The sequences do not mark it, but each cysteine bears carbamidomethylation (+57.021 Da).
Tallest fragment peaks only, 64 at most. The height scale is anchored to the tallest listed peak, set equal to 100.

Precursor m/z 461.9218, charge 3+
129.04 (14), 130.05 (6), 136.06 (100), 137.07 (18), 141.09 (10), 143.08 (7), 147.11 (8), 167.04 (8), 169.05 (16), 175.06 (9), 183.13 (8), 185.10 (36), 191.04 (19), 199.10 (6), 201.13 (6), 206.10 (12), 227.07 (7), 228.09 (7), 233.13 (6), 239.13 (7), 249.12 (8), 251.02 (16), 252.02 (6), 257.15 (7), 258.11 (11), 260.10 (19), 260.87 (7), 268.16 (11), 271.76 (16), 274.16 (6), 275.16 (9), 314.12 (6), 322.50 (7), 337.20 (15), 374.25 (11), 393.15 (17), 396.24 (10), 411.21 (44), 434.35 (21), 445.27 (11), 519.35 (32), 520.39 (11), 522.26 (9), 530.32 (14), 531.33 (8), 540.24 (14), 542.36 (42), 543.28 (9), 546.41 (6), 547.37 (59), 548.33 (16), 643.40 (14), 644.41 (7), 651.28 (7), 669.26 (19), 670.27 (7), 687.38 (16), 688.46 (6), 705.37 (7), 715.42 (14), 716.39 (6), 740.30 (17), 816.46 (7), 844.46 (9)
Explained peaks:
- 185.10: y1 +R(+10)
- 314.12: y2 +E
- 411.21: y3 +P
- 206.10: y3++
- 540.24: y4 +E
- 669.26: y5 +E
- 740.30: y6 +A
- 337.20: b3 +VAR(+10)
- 169.05: b3++
- 434.35: b4 +P
- 547.37: b5 +L
- 274.16: b5++
- 644.41: b6 +P
- 715.42: b7 +A
- 844.46: b8 +E
- 393.15: y3-H2O
- 522.26: y4-H2O
- 651.28: y5-H2O
- 530.32: b5-NH3
- 143.08: a2
- 519.35: a5
- 548.33: b5 M+1
- 670.27: y5 M+1
- 716.39: b7 M+1
Sequence: VAR(+10)PLPAEEPER(+10)
Certainty: 0.99
Other possibilities: n/a
PTMs: a heavy SILAC label on R3 and a heavy SILAC label on R12
Chemical formula: C47[13C]12H98N10[15N]8O19
Calculated monoisotopic mass: 1382.7421 Da
Precursor error: +1.1 ppm
Explained intensity: 44%
Bonds covered: 9 of 11
Residues whose order the peaks leave open: V1-R3

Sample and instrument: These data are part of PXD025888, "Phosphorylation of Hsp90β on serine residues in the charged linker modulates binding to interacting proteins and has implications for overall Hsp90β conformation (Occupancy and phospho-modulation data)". The sample material stems from Homo sapiens. Recorded on Orbitrap Fusion. MS2 resolution: low (0.5 m/z tolerance).